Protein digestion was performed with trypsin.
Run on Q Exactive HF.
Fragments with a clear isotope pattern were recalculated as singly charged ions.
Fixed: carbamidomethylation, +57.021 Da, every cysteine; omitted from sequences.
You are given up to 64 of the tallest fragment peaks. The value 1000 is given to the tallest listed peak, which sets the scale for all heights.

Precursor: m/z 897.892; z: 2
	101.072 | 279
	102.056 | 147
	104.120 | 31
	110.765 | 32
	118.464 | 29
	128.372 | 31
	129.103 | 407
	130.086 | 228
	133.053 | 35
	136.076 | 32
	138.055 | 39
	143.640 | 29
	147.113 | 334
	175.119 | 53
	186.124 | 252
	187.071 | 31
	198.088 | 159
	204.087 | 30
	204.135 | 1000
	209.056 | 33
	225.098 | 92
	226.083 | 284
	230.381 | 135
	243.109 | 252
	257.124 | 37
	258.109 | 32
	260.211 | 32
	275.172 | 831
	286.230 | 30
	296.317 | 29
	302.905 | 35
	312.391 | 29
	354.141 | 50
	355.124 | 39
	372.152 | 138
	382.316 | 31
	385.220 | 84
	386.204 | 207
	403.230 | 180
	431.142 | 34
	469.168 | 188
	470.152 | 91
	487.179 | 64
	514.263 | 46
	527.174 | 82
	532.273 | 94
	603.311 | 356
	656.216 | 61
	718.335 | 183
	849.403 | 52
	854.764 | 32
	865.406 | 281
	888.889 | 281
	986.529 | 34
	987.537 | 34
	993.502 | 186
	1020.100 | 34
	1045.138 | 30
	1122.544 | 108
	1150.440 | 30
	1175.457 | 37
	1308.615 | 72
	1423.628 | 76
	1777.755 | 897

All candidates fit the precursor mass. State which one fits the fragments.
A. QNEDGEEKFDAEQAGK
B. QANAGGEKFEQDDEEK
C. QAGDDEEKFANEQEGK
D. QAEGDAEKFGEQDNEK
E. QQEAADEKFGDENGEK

Candidate A. Matching the b and y ions to the spectrum gives 15 for A, 1 for B, 7 for C, 1 for D and 2 for E.

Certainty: 0.99
Fragment assignments: 101.072 a1, 102.056 imm. E, 129.103 y1-H2O, 130.086 y1-NH3, 147.113 y1, 186.124 y2-H2O, 187.071 internal GE, 204.135 y2, 225.098 b2-H2O, 226.083 b2-NH3, 243.109 b2, 257.124 internal QAG, 258.109 internal EQ, 275.172 y3, 354.141 b3-H2O, 355.124 b3-NH3, 372.152 b3, 385.220 y4-H2O, 386.204 y4-NH3, 403.230 y4, 431.142 internal EDGE, 469.168 b4-H2O, 470.152 b4-NH3, 487.179 b4, 514.263 y5-H2O, 527.174 b5-NH3, 532.273 y5, 603.311 y6, 656.216 b6-NH3, 718.335 y7, 865.406 y8, 888.889 precursor-H2O 2+, 993.502 y9, 1122.544 y10, 1175.457 b10-NH3, 1308.615 y12, 1423.628 y13